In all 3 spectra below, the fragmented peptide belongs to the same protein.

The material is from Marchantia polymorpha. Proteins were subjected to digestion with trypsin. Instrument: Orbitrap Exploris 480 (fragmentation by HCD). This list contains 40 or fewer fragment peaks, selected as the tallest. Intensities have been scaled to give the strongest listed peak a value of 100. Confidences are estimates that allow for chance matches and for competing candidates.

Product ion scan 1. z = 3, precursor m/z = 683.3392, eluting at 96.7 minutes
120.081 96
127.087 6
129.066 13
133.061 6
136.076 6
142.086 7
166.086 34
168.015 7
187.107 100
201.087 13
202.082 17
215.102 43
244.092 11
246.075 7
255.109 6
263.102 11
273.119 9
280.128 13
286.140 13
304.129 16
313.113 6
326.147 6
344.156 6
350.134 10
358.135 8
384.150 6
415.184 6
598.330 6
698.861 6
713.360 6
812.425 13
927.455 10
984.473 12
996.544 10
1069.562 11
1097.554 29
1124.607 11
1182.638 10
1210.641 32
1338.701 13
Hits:
* DVAEQIRN(+0.98)GLLQGSAGASNF (almost certain)
Explained peaks:
a2 187.107
immonium F 120.081
b2 215.102
y1 166.086
b11 1210.641
b10 1097.554
internal SN 202.082
internal AE 201.087
b7 812.425
y2 280.128
b12 1338.701
internal AG 129.066
b3 286.140
b9 984.473
a10 1069.562
y2-NH3 263.102
a11 1182.638
y3-NH3 350.134
b8 927.455
internal QGS 273.119
internal QGSA 344.156
internal QGS-H2O 255.109
b4 415.184

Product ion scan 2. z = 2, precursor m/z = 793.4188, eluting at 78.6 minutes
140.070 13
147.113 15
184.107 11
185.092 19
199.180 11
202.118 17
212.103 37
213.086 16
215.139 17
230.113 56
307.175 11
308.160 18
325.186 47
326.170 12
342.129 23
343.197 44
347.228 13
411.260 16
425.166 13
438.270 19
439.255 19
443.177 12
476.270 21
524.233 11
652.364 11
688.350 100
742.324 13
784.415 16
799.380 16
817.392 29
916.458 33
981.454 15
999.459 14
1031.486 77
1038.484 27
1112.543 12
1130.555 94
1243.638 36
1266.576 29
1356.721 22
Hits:
* QTLIVDVEPDETVK (almost certain)
Explained peaks:
y6 688.350
y10 1130.555
y9 1031.486
b2 230.113
b3-H2O 325.186
b3 343.197
b2-H2O 212.103
y11 1243.638
y8 916.458
y7 817.392
internal EPD 342.129
y12 1356.721
y4 476.270
b4-H2O 438.270
b4-NH3 439.255
a2 202.118
internal TL 215.139
b2-NH3 213.086
y7-H2O 799.380
precursor-H2O++ 784.415
y1 147.113
y3 347.228
b3-NH3 326.170
y10-H2O 1112.543
internal PDET 443.177
b6-H2O 652.364

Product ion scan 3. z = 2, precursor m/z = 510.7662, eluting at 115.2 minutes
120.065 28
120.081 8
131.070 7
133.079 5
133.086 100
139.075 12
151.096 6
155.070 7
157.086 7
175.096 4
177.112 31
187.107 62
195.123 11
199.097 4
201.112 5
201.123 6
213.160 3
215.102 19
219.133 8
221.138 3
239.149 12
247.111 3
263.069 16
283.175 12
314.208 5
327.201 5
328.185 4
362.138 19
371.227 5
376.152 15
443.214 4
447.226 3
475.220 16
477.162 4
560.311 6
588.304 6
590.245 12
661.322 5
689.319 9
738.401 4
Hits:
* DVLDM(+15.99)VLVT (almost certain)
Explained peaks:
a2 187.107
y1 120.065
b2 215.102
internal DM(+15.99)V 362.138
internal VLDM(+15.99) 475.220
internal LDM(+15.99) 376.152
b5 590.245
b6 689.319
y2 219.133
y5-H2O 560.311
y2-H2O 201.123
a6 661.322
y3-H2O 314.208
b4 443.214
b7-CH4SO 738.401
b3 328.185

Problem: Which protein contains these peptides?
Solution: Band 7 domain-containing protein (AXG93_2931s1000, A0A176VVM3).

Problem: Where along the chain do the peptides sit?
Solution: QTLIVDVEPDETVK (137-150), DVLDMVLVT (224-232), DVAEQIRNGLLQGSAGASNF (261-280).

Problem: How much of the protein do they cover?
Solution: They cover 43 of 280 residues (15%).